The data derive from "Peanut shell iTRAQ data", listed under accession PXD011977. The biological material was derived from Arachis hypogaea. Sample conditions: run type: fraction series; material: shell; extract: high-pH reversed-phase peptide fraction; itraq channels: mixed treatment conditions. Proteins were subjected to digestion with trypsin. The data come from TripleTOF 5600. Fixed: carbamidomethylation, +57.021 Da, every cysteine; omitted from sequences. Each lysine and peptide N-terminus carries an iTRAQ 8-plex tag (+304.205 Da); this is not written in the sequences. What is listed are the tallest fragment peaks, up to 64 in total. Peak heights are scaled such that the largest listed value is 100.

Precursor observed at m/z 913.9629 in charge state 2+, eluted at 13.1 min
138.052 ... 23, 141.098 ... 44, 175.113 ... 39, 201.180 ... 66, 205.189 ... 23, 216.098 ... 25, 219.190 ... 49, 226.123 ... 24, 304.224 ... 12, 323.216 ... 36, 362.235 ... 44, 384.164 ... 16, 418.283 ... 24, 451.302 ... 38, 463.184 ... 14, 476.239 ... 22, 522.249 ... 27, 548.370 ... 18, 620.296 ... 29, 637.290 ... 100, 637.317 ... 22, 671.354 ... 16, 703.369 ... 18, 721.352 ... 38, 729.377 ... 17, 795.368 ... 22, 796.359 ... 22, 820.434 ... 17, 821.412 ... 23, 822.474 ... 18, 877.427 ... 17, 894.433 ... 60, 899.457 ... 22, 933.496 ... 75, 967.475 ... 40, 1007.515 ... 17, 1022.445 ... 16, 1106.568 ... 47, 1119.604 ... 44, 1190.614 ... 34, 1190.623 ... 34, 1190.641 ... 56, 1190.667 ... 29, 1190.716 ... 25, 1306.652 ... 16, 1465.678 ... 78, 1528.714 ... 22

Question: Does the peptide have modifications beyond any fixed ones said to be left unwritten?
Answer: No modifications to list.

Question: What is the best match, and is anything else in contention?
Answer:
1. GCDASVLVTGSATER: secure

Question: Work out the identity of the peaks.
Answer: int(GSA) at 216.098 | b1 at 362.235 | y4 at 476.239 | y6 at 620.296 | b3 at 637.290 | y7 at 721.352 | b5 at 795.368 | b6 at 894.433 | y9 at 933.496 | b7 at 1007.515 | b8 at 1106.568 | y11 at 1119.604 | y12 at 1190.641 | y14 at 1465.678

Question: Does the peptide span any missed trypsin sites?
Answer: It has none.

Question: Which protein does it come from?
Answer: Peroxidase (Ahy_A10g050804, A0A445BAJ7), residues 74 to 88.

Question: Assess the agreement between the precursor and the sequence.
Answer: Theory gives m/z 913.9646; the error is then -1.9 ppm.